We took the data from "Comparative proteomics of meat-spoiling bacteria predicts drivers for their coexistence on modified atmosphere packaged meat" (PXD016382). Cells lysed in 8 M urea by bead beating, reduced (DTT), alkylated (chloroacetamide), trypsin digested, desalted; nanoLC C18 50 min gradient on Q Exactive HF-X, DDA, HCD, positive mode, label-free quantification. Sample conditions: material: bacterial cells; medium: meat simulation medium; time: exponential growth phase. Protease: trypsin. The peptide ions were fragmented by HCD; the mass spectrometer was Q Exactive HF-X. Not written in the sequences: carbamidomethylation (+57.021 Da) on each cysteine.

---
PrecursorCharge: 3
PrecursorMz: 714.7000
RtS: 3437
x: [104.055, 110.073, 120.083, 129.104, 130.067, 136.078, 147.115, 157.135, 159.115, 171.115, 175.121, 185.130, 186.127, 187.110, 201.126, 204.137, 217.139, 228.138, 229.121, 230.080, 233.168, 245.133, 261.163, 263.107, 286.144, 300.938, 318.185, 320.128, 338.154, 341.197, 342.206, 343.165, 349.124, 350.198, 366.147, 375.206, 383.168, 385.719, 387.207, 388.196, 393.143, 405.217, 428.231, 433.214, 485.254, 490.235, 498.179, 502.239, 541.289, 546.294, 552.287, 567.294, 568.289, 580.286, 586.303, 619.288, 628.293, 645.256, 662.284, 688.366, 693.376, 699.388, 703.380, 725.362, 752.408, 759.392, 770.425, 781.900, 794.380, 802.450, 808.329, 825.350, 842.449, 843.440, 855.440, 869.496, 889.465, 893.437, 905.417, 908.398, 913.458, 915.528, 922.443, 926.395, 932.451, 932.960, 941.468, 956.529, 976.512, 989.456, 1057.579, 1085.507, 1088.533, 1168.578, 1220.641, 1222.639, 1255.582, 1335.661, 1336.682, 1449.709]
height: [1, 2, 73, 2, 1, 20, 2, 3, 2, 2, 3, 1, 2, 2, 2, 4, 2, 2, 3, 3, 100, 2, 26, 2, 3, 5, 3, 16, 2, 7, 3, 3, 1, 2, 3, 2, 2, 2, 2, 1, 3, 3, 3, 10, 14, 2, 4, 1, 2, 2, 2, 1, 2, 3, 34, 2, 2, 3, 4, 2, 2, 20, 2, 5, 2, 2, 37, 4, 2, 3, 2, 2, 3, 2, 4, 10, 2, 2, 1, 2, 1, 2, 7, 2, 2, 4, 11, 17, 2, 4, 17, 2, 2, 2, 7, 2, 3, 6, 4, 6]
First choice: FIGDFLNDYTSVAITGSHGK (prob. 99%)
Share of listed intensity explained: 84% | Bonds covered: 18 of 19 | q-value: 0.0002 | Protein's organism: Carnobacterium maltaromaticum | Order taken from the database: F1-I2
Explained peaks:
110.073 Imm-H
120.083 Imm-F
129.104 y1-H2O
136.078 Imm-Y
147.115 y1
157.135 int(AI-CO)
171.115 int(IG)
185.130 int(AI)
186.127 y2-H2O
187.110 y2-NH3
204.137 y2
228.138 int(LN)
230.080 int(ND)
233.168 a2
261.163 b2
263.107 int(DF)
286.144 int(IGD)
318.185 b3
320.128 int(GDF)
341.197 y3
343.165 int(LND)
350.198 y7^2
375.206 int(FLN)
385.719 y8^2
393.143 int(NDY)
405.217 a4
428.231 y4
433.214 b4
485.254 y5
490.235 int(DFLN)
552.287 a5
568.289 y6-H2O
580.286 b5
586.303 y6
693.376 b6
699.388 y7
725.362 y14^2
752.408 y8-H2O
770.425 y8
781.900 y15^2
855.440 y16^2
869.496 y9
905.417 b8-NH3
922.443 b8
932.960 y18-NH3^2
941.468 y18^2
956.529 y10
1057.579 y11
1085.507 b9
1220.641 y12
1255.582 b11-H2O
1335.661 y13
1449.709 y14